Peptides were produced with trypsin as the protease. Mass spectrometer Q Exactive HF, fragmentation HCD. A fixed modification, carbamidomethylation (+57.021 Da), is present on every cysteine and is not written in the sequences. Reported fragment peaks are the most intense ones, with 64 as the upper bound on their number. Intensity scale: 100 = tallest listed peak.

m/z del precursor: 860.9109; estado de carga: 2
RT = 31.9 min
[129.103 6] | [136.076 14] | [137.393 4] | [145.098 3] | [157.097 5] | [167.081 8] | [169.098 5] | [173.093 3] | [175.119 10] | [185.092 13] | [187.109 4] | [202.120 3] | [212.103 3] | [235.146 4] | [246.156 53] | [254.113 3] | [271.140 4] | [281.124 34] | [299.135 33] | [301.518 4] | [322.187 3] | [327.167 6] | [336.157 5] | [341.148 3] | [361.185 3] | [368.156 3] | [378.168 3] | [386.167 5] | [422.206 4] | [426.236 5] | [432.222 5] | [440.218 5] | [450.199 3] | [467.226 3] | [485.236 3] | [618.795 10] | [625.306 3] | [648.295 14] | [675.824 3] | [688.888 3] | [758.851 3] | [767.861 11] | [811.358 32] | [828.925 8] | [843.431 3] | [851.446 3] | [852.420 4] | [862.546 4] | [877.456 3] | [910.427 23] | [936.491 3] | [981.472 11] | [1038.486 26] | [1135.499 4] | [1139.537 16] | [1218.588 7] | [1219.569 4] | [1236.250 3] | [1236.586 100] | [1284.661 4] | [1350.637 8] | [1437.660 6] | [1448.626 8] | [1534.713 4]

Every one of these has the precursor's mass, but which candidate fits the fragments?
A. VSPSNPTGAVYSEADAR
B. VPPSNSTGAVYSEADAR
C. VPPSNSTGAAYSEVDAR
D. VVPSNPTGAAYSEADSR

Answer A: VSPSNPTGAVYSEADAR.

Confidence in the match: confident, 99%
What each peak is: imm Y 136.076; internal-SP-CO 157.097; internal-SP-H2O 167.081; b2-H2O 169.098; y1 175.119; internal-SP 185.092; b2 187.109; internal-NP 212.103; y2 246.156; internal-PSN-H2O 281.124; internal-PSN 299.135; internal-PTGA 327.167; y3 361.185; internal-SPSN 386.167; internal-PTGAV 426.236; y4 432.222; b5-H2O 467.226; b5 485.236; y12^2+ 618.795; y6 648.295; y13^2+ 675.824; y15-H2O^2+ 758.851; y15^2+ 767.861; y7 811.358; y8 910.427; y9 981.472; y10 1038.486; y11 1139.537; y12-NH3 1219.569; y12 1236.586; y13 1350.637; y14 1437.660; y15 1534.713